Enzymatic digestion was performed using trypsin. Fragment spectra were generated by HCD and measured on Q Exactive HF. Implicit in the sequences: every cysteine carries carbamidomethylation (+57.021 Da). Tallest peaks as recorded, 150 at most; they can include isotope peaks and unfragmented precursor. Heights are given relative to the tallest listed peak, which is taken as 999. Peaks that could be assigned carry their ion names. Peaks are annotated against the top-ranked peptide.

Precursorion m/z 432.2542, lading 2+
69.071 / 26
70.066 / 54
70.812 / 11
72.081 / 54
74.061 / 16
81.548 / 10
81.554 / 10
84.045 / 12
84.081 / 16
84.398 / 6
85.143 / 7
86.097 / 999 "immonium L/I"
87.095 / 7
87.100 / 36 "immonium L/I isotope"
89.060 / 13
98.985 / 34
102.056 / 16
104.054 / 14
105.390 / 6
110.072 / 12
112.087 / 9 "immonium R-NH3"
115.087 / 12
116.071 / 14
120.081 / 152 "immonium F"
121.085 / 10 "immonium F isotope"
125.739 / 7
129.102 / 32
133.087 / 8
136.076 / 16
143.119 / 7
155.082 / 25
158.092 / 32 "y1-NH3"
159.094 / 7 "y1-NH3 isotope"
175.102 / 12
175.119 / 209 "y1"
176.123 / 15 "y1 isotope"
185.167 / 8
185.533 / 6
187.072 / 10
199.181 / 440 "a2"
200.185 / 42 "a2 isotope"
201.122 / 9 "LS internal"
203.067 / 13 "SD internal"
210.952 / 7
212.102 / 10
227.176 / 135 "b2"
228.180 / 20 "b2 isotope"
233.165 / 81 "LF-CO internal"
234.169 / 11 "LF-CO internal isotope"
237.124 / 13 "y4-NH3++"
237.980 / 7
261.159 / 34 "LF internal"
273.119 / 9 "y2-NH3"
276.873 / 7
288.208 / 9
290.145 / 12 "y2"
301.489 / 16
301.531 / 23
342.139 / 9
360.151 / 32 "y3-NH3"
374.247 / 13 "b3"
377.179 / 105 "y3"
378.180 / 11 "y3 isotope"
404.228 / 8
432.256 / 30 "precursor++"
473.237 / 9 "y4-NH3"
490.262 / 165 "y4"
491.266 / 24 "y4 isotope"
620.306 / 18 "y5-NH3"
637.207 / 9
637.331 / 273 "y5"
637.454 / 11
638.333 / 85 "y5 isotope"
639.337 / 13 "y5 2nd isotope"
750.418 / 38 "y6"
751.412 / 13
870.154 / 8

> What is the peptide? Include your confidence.
ILFLSDR
Est. probability: 0.99
Close rivals: none found

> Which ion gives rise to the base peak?
mz=86.097; ion=immonium L/I; description=the immonium ion of leucine or isoleucine

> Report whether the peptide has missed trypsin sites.
No site was missed.

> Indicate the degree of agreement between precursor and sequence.
The theoretical m/z is 432.2529, which gives an error of +3.0 ppm.

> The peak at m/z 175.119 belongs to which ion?
For m/z 175.119, the assignment is y1: the last residue (R), charge 1+.